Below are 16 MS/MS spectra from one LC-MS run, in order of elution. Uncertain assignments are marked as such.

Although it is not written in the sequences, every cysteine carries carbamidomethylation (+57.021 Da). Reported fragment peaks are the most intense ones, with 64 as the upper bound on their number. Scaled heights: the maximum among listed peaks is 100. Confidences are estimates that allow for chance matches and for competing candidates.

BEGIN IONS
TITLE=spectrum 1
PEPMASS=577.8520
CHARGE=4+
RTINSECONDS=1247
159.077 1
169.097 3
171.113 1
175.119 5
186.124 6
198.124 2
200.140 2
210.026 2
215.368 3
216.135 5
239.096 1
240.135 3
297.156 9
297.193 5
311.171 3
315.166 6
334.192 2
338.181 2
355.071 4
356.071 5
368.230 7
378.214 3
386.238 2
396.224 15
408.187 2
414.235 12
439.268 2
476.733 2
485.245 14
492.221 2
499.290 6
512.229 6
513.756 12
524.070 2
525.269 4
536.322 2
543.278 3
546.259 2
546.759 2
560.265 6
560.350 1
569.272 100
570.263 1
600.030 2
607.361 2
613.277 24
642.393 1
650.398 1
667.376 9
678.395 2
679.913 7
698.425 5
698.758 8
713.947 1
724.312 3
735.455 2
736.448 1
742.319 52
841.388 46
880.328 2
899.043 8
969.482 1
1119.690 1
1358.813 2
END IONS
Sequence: SKPAKPAAAKPAAPVKKPAPPASK
ID confidence: 90%
Labelled peaks:
198.124: b2-H2O+
216.135: b2+
334.192: y7++
499.290: y5+
524.070: y22++++
560.350: y11++
642.393: y20+++
667.376: y7+
679.913: y14++
698.425: y22+++
698.758: y22+++ M+1
735.455: y15-NH3++
899.043: y19++
1119.690: y11+
1358.813: y14+

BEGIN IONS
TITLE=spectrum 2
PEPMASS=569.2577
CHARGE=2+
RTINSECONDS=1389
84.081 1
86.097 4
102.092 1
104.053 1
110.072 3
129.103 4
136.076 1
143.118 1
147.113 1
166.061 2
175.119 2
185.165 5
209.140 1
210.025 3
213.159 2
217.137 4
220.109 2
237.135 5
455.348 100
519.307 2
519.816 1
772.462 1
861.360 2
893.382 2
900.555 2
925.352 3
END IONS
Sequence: IVEEEDM(ox)TR
ID confidence: 90%
Labelled peaks:
86.097: Imm-L/I
104.053: Imm-M
175.119: y1+
185.165: a2+
213.159: b2+
861.360: y7-CH4SO+
925.352: y7+

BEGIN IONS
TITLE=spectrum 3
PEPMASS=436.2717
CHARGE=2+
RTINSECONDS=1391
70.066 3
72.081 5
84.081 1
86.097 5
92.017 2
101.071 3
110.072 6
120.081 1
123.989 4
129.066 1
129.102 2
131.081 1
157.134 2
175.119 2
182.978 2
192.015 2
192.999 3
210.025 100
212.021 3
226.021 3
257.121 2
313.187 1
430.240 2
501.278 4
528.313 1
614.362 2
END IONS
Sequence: INELVKR
ID confidence: 60%
Labelled peaks:
72.081: Imm-V
84.081: Imm-K-NH3
86.097: Imm-L/I
175.119: y1+

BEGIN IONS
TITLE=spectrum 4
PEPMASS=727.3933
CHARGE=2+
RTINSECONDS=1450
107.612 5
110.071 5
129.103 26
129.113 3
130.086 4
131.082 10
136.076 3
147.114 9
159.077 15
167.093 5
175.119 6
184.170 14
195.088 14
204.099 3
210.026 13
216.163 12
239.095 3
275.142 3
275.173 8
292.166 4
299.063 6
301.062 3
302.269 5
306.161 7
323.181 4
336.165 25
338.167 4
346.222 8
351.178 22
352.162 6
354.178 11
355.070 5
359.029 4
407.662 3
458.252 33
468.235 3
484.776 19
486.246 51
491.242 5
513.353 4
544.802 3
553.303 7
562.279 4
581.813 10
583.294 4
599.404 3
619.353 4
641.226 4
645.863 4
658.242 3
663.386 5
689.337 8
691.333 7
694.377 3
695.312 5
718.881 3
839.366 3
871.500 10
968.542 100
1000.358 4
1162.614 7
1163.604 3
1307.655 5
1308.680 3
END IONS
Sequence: YKGHPPVLASEGAK
ID confidence: 99%
Labelled peaks:
110.071: Imm-H
129.103: y1-H2O+
130.086: y1-NH3+
131.082: int(AS-CO)
136.076: Imm-Y
147.114: y1+
159.077: int(AS)
167.093: int(GH-CO)
195.088: int(GH)
275.142: b2-NH3+
275.173: y3+
292.166: b2+
323.181: int(KGH)
458.252: a4+
468.235: b4-H2O+
484.776: y10++
486.246: b4+
491.242: y5+
553.303: y11++
562.279: y6+
581.813: y12++
583.294: b5+
645.863: y13++
718.881: p-NH3++
871.500: y9+
968.542: y10+
1162.614: y12+
1307.655: b13+

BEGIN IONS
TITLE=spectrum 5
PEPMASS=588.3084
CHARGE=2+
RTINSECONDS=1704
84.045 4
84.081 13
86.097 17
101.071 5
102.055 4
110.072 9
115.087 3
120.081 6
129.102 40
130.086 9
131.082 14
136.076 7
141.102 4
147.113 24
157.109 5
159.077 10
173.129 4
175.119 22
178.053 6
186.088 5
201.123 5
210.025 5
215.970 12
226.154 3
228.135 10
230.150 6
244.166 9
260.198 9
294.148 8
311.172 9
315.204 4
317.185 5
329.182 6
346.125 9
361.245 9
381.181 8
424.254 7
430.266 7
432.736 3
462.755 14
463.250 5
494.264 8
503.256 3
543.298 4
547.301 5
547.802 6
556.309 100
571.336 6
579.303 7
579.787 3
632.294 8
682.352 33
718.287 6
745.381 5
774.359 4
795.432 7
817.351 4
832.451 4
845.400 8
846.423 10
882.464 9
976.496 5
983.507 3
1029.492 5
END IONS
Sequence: RIPEADISM(ox)K
ID confidence: 90%
Labelled peaks:
84.045: Imm-E-H2O
84.081: Imm-K-NH3
86.097: Imm-L/I
102.055: Imm-E
129.102: y1-H2O+
130.086: y1-NH3+
147.113: y1+
230.150: y2-CH4SO+
294.148: y2+
381.181: y3+
430.266: y4-CH4SO+
432.736: b8-H2O++
494.264: y4+
556.309: p-CH4SO++
579.303: p-H2O++
579.787: p-NH3++
682.352: b6+
795.432: b7+
882.464: b8+
1029.492: b9+

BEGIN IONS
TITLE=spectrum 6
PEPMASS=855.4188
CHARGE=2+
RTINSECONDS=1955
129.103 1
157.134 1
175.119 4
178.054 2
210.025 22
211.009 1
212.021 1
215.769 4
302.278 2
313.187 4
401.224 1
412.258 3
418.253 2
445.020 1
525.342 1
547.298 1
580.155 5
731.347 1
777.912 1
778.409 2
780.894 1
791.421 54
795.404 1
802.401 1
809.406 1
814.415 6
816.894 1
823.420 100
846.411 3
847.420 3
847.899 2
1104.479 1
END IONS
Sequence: ALQVIM(ox)M(ox)SQEESRR
ID confidence: 90%
Labelled peaks:
157.134: a2+
175.119: y1+
313.187: b3+
401.224: y3-NH3+
412.258: b4+
418.253: y3+
525.342: b5+
547.298: y4+
823.420: p-CH4SO++
846.411: p-H2O++

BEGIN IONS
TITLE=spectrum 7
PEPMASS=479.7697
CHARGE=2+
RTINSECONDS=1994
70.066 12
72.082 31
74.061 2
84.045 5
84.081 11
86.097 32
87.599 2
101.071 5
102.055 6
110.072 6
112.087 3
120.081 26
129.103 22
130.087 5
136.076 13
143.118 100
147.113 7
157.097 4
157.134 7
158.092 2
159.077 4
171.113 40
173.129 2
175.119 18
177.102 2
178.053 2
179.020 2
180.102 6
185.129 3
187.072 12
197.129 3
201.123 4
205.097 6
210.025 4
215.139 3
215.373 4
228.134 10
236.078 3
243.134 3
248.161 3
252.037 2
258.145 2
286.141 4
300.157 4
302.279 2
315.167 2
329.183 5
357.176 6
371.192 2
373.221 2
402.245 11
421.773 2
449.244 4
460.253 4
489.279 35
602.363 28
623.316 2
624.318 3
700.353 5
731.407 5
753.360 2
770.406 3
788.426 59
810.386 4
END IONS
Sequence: AVGEISGAVR
ID confidence: 99%
Labelled peaks:
72.082: Imm-V
84.045: Imm-E-H2O
86.097: Imm-L/I
102.055: Imm-E
112.087: Imm-R-NH3
129.103: int(VG-CO)
143.118: a2+
157.097: int(VG)
158.092: y1-NH3+
159.077: int(GE-CO)
171.113: b2+
173.129: int(IS-CO)
175.119: y1+
187.072: int(GE)
201.123: int(IS)
215.139: int(EI-CO)
228.134: b3+
243.134: int(EI)
258.145: int(ISG)
286.141: int(VGE)
300.157: int(GEI)
315.167: int(SGAV)
329.183: a4+
357.176: b4+
402.245: y4+
489.279: y5+
602.363: y6+
731.407: y7+
788.426: y8+

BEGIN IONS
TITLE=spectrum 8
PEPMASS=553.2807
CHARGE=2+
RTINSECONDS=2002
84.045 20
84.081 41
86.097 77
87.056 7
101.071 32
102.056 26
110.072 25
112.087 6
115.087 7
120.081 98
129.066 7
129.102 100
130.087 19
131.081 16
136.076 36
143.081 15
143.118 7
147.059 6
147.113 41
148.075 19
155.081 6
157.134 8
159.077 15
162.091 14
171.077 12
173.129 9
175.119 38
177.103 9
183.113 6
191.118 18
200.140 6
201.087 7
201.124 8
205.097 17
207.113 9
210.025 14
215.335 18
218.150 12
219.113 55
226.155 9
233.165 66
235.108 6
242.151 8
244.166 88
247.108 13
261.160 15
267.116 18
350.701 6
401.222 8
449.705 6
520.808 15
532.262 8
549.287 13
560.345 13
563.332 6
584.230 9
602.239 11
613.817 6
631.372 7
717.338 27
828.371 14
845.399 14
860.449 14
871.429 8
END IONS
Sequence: FLQGAETDPK
ID confidence: 90%
Labelled peaks:
84.045: Imm-E-H2O
84.081: Imm-K-NH3
86.097: Imm-L/I
101.071: Imm-Q
102.056: Imm-E
120.081: Imm-F
129.102: y1-H2O+
130.087: y1-NH3+
147.113: y1+
226.155: y2-H2O+
233.165: a2+
244.166: y2+
261.160: b2+
717.338: y7+
828.371: y8-NH3+
845.399: y8+

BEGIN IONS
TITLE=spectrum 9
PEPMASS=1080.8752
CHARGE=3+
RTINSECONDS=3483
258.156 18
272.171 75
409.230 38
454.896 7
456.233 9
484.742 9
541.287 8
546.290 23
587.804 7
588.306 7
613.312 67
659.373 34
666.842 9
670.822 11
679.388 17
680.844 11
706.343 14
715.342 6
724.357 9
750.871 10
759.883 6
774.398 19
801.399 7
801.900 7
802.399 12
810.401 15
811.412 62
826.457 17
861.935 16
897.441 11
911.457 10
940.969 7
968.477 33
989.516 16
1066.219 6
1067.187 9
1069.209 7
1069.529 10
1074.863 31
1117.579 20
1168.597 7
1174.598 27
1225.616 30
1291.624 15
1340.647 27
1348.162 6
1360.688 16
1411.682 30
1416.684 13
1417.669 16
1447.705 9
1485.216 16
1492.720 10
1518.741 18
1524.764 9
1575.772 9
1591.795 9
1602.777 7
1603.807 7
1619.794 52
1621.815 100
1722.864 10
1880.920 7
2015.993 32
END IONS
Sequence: RTPPAGVFYQGWSATPIANGSLGHDIHHPR selected as M+1
ID confidence: 90%
Labelled peaks:
258.156: b2+
272.171: y2+
409.230: y3+
456.233: y7++
484.742: y8++
541.287: y9++
546.290: y4+
587.804: b11++
588.306: b11++ M+1
613.312: y11++
659.373: y5+
679.388: b7+
680.844: b12++
724.357: b13++
750.871: b14-H2O++
759.883: b14++
774.398: y6+
801.399: b15-H2O++
801.900: b15-H2O++ M+1
802.399: y15-NH3++
810.401: b15++
826.457: b8+
911.457: y7+
968.477: y8+
989.516: b9+
1074.863: p-NH3+++
1117.579: b10+
1168.597: y10+
1174.598: b11+
1225.616: y11+
1360.688: b12+
1447.705: b13+
1518.741: b14+
1591.795: a15+
1602.777: b15-NH3+
1603.807: y15-NH3+
1619.794: b15+

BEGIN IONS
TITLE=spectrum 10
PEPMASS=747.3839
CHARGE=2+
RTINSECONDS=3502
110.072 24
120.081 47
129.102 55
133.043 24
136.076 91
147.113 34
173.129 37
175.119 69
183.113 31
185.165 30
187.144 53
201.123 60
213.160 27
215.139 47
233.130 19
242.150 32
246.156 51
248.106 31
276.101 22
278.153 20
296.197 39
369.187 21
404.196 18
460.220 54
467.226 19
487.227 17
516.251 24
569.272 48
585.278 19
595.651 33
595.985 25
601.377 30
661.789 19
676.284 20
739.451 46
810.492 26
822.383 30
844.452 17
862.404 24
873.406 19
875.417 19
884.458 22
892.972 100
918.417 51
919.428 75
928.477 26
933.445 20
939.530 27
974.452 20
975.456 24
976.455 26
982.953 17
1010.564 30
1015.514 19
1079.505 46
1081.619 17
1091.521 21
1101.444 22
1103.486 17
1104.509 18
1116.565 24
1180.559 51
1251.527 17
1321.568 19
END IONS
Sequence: VTITSDEM(ox)PILMK
ID confidence: 99%
Labelled peaks:
129.102: y1-H2O+
147.113: y1+
173.129: a2+
183.113: b2-H2O+
201.123: b2+
278.153: y2+
296.197: b3-H2O+
601.377: y5+
928.477: y8-CH4SO+
975.456: y8-NH3+
976.455: y8-NH3+ M+1
1015.514: y9-CH4SO+
1079.505: y9+
1116.565: y10-CH4SO+
1180.559: y10+

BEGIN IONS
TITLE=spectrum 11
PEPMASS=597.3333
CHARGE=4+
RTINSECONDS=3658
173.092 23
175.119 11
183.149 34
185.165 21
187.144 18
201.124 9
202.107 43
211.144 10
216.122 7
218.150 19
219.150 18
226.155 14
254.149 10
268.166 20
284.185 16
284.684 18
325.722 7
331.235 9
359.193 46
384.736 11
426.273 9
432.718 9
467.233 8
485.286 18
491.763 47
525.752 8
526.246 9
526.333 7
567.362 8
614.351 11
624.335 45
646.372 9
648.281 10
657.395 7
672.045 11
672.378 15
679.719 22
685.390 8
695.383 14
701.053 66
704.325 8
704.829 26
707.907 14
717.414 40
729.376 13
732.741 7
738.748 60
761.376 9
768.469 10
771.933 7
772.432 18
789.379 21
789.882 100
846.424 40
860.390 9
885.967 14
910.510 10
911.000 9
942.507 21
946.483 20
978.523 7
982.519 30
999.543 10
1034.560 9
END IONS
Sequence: ATLSSREVQTAVRLM(ox)LPGELAK
ID confidence: 90%
Labelled peaks:
173.092: b2+
201.124: y2-NH3+
218.150: y2+
268.166: b3-H2O+
331.235: y3+
614.351: y6+
672.045: y18+++
672.378: y18+++ M+1
701.053: y19+++
707.907: y13++
738.748: y20+++
771.933: y14++
772.432: y21+++

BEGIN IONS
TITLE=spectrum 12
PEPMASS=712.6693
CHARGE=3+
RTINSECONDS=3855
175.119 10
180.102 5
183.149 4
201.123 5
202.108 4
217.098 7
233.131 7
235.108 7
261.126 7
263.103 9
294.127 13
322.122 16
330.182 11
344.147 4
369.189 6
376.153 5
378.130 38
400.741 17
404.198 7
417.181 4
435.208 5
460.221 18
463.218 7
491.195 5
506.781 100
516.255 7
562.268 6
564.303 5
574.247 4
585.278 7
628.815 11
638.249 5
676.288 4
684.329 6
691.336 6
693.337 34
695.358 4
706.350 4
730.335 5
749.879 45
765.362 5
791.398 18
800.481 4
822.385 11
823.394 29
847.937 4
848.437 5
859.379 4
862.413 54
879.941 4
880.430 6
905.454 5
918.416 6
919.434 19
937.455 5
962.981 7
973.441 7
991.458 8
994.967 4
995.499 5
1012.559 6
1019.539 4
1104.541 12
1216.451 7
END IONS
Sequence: FDDLM(ox)IEEDPDVAEAVRR
ID confidence: 99%
Labelled peaks:
175.119: y1+
233.131: int(LM(ox)-CO)
235.108: a2+
261.126: int(LM(ox))
263.103: b2+
344.147: int(DDL)
376.153: int(DLM(ox))
378.130: b3+
400.741: y7++
506.781: y9++
628.815: y11++
638.249: b5+
684.329: y12-H2O++
691.336: p-CH4SO+++
693.337: y12++
749.879: y13++
791.398: y14-CH4SO++
800.481: y7+
823.394: y14++
847.937: y15-CH4SO++
848.437: y15-CH4SO++ M+1
879.941: y15++
905.454: y16-CH4SO++
937.455: y16++
994.967: y17++
1012.559: y9+

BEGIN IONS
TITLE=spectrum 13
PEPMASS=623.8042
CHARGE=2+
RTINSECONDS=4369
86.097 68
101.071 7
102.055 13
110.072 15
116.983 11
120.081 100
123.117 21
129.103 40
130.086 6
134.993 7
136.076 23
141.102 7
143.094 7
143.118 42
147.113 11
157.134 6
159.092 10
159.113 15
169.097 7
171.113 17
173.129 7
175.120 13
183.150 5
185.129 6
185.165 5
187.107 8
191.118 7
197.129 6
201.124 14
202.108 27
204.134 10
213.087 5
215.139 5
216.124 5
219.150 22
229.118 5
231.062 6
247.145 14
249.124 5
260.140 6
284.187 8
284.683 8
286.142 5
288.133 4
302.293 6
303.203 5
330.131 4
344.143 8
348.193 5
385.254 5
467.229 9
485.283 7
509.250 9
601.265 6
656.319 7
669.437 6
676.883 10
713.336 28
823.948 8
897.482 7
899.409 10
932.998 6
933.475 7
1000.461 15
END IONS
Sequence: VFTWGFGGYGR
ID confidence: 99%
Labelled peaks:
120.081: Imm-F
136.076: Imm-Y
159.092: Imm-W
175.120: y1+
219.150: a2+
247.145: b2+
348.193: b3+
509.250: y5+
656.319: y6+
713.336: y7+
899.409: y8+
1000.461: y9+

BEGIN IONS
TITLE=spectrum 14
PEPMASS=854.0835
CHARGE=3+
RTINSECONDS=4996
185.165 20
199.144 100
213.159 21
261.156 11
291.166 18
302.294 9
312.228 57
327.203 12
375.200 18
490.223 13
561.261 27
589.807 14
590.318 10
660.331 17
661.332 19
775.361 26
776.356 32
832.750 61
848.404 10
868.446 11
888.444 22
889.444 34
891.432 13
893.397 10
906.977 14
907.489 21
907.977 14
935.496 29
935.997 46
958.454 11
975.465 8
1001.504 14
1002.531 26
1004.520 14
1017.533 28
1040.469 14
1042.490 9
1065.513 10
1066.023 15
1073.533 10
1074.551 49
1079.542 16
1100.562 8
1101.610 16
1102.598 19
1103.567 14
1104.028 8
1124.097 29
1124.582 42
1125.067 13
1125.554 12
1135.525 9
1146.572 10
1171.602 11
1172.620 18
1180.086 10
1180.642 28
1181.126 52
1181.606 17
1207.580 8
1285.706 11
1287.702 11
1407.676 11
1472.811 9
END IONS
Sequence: RGMSIM(ox)NSFINDVFERVAGESGK
ID confidence: 60%
Next best: RGM(ox)SIMNSFINDVFERVAGESGK 30%
The peaks do not settle the modification site.
Labelled peaks (best match):
291.166: y3+
589.807: y11++
848.404: p-NH3+++
893.397: b8+
1040.469: b9+
1042.490: b18++
1079.542: y10+
1135.525: b20++
1207.580: b22++
1407.676: y13+

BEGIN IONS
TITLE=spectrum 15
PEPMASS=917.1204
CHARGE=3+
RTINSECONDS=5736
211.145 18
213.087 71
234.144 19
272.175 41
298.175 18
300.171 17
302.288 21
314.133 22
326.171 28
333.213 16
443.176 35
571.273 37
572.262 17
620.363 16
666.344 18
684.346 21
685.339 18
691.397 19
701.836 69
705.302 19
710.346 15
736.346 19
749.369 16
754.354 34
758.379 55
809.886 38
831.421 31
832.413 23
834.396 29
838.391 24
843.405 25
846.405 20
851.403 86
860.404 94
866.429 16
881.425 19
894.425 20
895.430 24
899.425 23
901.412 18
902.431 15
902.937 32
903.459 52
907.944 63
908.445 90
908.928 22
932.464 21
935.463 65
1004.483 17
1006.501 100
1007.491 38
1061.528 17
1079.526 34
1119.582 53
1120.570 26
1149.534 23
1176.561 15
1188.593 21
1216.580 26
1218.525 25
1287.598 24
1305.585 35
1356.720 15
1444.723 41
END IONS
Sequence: WLPVSEYETAEPDILADEASSIVSK
ID confidence: 90%
Labelled peaks:
234.144: y2+
272.175: a2+
300.171: b2+
326.171: int(PDI)
333.213: y3+
620.363: y6+
691.397: y7+
935.463: y9+
1004.483: b8+
1006.501: y10+
1119.582: y11+
1176.561: b10+
1216.580: y23-H2O++
1287.598: b11-H2O+
1305.585: b11+

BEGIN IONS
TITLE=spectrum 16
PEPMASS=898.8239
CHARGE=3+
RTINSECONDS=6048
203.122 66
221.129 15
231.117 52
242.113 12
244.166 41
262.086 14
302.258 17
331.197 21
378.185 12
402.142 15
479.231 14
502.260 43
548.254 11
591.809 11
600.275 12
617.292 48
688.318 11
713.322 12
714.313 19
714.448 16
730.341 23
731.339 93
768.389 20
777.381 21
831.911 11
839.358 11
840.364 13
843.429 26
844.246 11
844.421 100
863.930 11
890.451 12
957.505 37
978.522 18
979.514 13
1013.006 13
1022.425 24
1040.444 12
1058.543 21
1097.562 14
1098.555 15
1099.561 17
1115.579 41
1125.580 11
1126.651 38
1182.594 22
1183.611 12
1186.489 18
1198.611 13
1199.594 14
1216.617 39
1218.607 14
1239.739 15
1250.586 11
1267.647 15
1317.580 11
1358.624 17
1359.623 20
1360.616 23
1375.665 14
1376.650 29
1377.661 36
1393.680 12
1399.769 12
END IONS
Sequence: AADGEKPVPIFGICLGNQLLALAAGAK
ID confidence: 90%
Labelled peaks:
591.809: b12++
714.448: y8+
768.389: b8+
978.522: b10+
1125.580: b11+
1126.651: y12+
1239.739: y13+
1399.769: y14+

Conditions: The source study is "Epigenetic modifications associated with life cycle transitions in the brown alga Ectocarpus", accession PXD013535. Species sampled: Ectocarpus siliculosus. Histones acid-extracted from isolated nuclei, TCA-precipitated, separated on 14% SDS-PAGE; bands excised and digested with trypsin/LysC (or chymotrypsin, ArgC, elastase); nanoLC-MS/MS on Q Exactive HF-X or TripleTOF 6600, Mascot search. Recorded for this sample: strain: Ec32; material: histones from isolated nuclei; extract: acid-extracted histones, SDS-PAGE gel band, protease digest. Digested with trypsin. Instrument used: Q Exactive HF-X. Fragmentation used: HCD.